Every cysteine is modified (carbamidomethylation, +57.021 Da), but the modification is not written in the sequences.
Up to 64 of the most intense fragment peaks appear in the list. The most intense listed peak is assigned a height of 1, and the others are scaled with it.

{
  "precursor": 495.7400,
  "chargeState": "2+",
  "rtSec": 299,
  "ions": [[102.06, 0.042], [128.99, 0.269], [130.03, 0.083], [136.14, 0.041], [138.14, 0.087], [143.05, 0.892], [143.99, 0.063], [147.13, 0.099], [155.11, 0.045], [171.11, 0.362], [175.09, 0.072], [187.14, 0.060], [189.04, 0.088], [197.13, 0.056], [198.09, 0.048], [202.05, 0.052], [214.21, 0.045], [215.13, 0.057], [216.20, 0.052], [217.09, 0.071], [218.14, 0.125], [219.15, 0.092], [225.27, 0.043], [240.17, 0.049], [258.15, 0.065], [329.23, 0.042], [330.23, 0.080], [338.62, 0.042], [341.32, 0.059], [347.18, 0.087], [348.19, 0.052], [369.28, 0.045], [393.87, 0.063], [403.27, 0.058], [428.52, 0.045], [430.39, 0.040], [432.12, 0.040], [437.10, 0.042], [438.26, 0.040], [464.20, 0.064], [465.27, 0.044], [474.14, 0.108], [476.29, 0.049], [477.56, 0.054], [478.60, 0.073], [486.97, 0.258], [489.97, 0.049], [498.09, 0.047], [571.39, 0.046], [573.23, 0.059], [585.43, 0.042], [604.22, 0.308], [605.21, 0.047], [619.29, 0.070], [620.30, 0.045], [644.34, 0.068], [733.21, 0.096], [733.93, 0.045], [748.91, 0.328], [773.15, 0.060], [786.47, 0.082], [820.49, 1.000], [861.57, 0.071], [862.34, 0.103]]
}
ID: AVSEGAEEAK (99%)
Modifications: none; Precursor mass error: -1.1 ppm; Cleavages seen: 7 of 9; Residues the ladder does not order: A1-V2, G5-A6
Interpreted peaks: y8 = 820.49, a2 = 143.05, b2 = 171.11, y6 = 604.22, parent-H2O++ = 486.97, y2 = 218.14, y1 = 147.13, y7 = 733.21, y3 = 347.18, y3-NH3 = 330.23, b7 = 644.34, b3 = 258.15, y4 = 476.29, b3-H2O = 240.17, y6 13C = 605.21, y3-H2O = 329.23

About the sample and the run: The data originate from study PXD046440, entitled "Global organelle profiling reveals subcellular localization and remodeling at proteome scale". The study's record names Homo sapiens and Human coronavirus OC43. Sample details: strain: HEK293; material: cells. Digest: trypsin. Tandem mass spectra were obtained on Orbitrap Fusion Lumos by means of HCD fragmentation. The fragment scans are low resolution (about ±0.5 m/z).